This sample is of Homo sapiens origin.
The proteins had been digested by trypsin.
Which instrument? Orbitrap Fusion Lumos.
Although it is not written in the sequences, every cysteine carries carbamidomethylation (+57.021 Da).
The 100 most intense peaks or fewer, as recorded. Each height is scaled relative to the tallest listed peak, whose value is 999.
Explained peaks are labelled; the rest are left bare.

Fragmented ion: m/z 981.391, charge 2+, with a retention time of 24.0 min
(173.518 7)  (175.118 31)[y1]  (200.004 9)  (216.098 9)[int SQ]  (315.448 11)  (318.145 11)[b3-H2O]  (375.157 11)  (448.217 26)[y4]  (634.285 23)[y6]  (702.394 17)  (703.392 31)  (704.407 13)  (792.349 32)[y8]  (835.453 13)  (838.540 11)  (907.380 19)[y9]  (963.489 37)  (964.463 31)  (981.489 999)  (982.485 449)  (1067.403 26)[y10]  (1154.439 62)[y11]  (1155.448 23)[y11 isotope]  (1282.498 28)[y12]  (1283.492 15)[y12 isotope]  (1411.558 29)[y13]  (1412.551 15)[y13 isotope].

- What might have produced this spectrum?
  {"TSFSQEQSCDSAGEGSER": "99%"}

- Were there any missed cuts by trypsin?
  There are none.